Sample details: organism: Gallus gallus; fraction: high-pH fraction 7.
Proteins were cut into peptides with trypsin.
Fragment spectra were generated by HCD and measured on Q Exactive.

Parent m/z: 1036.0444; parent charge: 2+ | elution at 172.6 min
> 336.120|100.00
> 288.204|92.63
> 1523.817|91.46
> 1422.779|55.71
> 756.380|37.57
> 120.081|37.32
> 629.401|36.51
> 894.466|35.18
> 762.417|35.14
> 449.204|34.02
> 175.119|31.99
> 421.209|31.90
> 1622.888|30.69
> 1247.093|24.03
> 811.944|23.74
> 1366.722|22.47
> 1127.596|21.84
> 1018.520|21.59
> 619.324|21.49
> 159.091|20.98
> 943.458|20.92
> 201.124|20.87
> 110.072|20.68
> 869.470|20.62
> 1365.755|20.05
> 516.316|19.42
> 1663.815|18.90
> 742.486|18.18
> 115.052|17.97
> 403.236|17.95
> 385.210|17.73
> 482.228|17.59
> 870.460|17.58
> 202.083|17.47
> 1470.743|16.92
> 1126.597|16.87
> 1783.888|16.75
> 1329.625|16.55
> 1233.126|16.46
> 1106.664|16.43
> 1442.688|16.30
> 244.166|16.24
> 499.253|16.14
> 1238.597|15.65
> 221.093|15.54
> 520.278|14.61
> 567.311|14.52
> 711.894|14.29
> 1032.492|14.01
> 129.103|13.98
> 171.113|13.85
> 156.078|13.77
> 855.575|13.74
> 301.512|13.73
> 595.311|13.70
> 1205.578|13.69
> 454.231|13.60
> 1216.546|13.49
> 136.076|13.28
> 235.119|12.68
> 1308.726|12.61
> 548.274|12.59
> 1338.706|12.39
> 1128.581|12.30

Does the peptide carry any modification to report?
Nope.

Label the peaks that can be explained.
imm. H 110.072 | int(GG) 115.052 | imm. Y 136.076 | y1 175.119 | int(VT) 201.124 | int(GGS) 202.083 | b2 221.093 | y2 288.204 | b3 336.120 | y3 403.236 | a4 421.209 | b4 449.204 | y4 516.316 | a5 520.278 | b5 548.274 | y5 629.401 | y13++ 711.894 | y6 742.486 | y14++ 762.417 | y15++ 811.944 | y7 855.575 | y9 1106.664 | b12 1216.546 | y11 1308.726 | b13 1329.625 | y12 1365.755 | y13 1422.779 | b14 1442.688 | y14 1523.817 | y15 1622.888 | b17 1783.888

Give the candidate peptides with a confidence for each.
GYDIVTGGSDNHLILLDLR
ID confidence: 99%

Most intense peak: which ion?
Peak m/z 336.120 -> b3: the first 3 residues (GYD), charge 1+.

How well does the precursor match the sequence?
The calculated m/z comes out at 1036.0446, for an error of -0.2 ppm.